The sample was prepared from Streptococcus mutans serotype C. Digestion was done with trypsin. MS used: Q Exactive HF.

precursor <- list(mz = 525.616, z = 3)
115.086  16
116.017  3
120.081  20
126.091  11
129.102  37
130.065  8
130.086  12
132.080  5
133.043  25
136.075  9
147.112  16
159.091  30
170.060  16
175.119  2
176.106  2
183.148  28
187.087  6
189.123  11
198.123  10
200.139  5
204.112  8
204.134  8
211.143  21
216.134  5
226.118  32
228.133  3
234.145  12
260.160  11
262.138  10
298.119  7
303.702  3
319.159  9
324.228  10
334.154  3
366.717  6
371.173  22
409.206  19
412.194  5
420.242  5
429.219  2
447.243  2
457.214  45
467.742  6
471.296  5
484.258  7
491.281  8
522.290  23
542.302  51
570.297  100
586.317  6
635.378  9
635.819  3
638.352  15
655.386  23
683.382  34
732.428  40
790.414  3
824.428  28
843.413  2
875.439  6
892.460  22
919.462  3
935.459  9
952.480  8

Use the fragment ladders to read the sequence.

At charge 3+, a precursor m/z of 525.616 gives a neutral mass of 1573.826 Da.

Starting from water plus a proton (19.018), the y series reads from the C-terminus:
y1 147.112: +128.094 = K
y2 262.138: +115.026 = D
y3 409.206: +147.068 = F
y4 522.290: +113.084 = L/I
y5 635.378: +113.088 = L/I
y6 732.428: +97.050 = P
y7 892.460: +160.032 = C(+57.02)
End of the y ladder to MH+: 682.37 = a stretch that the mass alone does not identify

From the N-terminus, the b series, with one proton (1.007) as its origin:
b? 457.214: +456.207 = a stretch that the mass alone does not identify
b? 570.297: +113.083 = L/I
b? 683.382: +113.085 = L/I
b? 843.413: +160.031 = C(+57.02)

Together the steps give <gap 456.207>LLC[+57.0215]PLLFDK, with each open stretch written as its mass. L is written for L/I.

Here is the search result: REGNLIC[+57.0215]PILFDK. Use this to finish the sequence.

456.207 = REGN (calculated 456.208)
The whole peptide comes to 1573.829 Da, against 1573.826 measured.

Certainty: almost certain
What each peak is:
| m/z | ion |
|---|---|
| 120.081 | Imm-F |
| 129.102 | y1-H2O+ |
| 130.086 | y1-NH3+ |
| 133.043 | Imm-C(cam) |
| 147.112 | y1+ |
| 262.138 | y2+ |
| 324.228 | internal PIL |
| 366.717 | y6++ |
| 371.173 | internal IC[+57.0215]P |
| 409.206 | y3+ |
| 429.219 | a4+ |
| 457.214 | b4+ |
| 471.296 | internal PILF |
| 484.258 | internal LIC[+57.0215]P |
| 522.290 | y4+ |
| 542.302 | a5+ |
| 570.297 | b5+ |
| 586.317 | internal PILFD |
| 635.378 | y5+ |
| 655.386 | a6+ |
| 683.382 | b6+ |
| 732.428 | y6+ |
| 843.413 | b7+ |
| 892.460 | y7+ |